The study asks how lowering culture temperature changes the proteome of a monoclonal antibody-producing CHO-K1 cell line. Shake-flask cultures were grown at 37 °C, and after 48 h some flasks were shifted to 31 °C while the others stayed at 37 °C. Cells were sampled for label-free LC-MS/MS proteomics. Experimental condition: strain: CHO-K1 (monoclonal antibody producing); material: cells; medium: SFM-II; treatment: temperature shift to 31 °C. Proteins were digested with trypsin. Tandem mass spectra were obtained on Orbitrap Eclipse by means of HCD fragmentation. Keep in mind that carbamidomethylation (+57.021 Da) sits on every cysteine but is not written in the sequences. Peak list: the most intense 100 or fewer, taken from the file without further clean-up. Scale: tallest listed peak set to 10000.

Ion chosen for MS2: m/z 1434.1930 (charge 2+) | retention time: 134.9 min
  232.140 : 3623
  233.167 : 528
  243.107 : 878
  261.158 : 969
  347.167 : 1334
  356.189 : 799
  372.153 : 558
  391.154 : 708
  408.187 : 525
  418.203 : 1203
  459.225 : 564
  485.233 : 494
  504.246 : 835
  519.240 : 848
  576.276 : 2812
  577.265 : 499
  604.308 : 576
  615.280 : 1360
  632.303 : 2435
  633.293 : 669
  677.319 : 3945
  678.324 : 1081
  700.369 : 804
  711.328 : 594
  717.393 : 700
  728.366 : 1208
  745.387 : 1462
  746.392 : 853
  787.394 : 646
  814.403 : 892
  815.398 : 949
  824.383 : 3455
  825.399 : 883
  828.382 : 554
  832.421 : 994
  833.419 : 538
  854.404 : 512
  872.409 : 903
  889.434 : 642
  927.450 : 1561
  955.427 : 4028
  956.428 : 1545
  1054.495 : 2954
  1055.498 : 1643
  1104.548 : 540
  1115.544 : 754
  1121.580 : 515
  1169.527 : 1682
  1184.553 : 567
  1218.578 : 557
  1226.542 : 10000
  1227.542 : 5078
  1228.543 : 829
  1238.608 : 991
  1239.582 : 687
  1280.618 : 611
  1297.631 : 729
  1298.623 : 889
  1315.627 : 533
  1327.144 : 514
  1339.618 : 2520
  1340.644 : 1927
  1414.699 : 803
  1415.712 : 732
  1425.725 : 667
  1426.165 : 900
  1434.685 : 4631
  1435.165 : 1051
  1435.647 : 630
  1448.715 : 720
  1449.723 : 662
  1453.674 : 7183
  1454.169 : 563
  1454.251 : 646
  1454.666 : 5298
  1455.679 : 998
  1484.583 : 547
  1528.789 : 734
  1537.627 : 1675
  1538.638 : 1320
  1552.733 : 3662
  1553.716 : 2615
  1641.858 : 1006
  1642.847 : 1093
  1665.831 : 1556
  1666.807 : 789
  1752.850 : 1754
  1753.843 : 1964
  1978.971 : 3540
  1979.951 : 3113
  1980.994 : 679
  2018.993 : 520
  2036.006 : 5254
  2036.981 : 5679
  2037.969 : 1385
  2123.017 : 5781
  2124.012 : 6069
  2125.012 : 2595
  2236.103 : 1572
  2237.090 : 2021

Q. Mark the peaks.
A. {"1226.542": "y(12)", "1453.674": "y(14)", "2124.012": "y(21) isotope", "2123.017": "y(21)", "1454.666": "y(14) isotope", "2036.006": "y(20)", "1227.542": "y(12) isotope", "955.427": "y(9)", "677.319": "y(7)", "1552.733": "y(15)", "232.140": "y(2)", "1978.971": "y(19)", "824.383": "y(8)", "1054.495": "y(10)", "576.276": "y(6)", "2125.012": "y(21) 2nd isotope", "1339.618": "y(13)", "632.303": "b(5)", "2237.090": "y(22) isotope", "1753.843": "y(17) isotope", "1752.850": "y(17)", "1169.527": "y(11)", "1055.498": "y(10) isotope", "2236.103": "y(22)", "1665.831": "y(16)", "956.428": "y(9) isotope", "745.387": "b(6)", "615.280": "b(5)-NH3", "347.167": "y(3)", "728.366": "b(6)-NH3", "418.203": "y(4)", "1642.847": "b(15) isotope", "678.324": "y(7) isotope", "1641.858": "b(15)", "1455.679": "y(14) 2nd isotope", "832.421": "b(7)", "261.158": "b(2)", "815.398": "b(7)-NH3", "872.409": "b(8)-NH3", "814.403": "b(7)-H2O", "1298.623": "b(12)-NH3", "243.107": "internal NQ", "746.392": "b(6) isotope", "504.246": "b(4)", "1228.543": "y(12) 2nd isotope", "1414.699": "b(13)", "1115.544": "b(10)", "1528.789": "b(14)", "1415.712": "b(13) isotope", "1297.631": "b(12)-H2O", "717.393": "a(6)", "1239.582": "y(24)++", "889.434": "b(8)", "604.308": "a(5)", "1184.553": "b(11)-H2O", "372.153": "internal ENQ", "833.419": "b(7) isotope", "1315.627": "b(12)", "233.167": "a(2)", "485.233": "internal ENQL"}

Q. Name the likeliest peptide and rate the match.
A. LFENQLSGPESLVNIGDVMFTGTADGR
Conf.: very high

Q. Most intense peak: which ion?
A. m/z 1226.542 is due to y(12), that is, the last 12 residues (GDVMFTGTADGR), charge 1+.

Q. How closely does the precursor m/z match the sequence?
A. The expected m/z is 1434.1976, making the error -3.2 ppm.